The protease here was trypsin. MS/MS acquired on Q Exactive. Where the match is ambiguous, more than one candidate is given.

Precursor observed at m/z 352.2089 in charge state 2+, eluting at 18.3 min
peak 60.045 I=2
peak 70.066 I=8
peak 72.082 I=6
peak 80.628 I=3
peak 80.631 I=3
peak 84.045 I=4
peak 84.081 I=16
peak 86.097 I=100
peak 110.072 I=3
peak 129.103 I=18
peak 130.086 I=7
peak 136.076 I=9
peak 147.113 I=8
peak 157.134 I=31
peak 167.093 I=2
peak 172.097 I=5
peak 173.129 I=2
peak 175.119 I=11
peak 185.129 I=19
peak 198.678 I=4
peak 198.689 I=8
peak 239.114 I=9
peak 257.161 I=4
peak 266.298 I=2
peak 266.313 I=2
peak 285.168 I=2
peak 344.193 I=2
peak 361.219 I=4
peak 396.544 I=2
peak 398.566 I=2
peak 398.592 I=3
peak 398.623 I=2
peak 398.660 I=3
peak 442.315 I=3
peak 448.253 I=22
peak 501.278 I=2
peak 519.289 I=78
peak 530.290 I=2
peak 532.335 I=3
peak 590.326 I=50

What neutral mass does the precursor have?
The m/z less the proton mass (1.00728), all multiplied by 2, is 702.403 Da.

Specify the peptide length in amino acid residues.
7 residues long.

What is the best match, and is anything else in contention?
LAASSVR
How sure: 99%

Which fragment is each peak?
60.045 = imm(S), 72.082 = imm(V), 86.097 = imm(L/I), 157.134 = a_2, 175.119 = y_1, 185.129 = b_2, 257.161 = y_2-NH3, 344.193 = y_3-NH3, 361.219 = y_3, 448.253 = y_4, 501.278 = y_5-H2O, 519.289 = y_5, 590.326 = y_6

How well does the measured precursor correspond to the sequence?
The theoretical m/z is 352.2085, which gives an error of +1.1 ppm.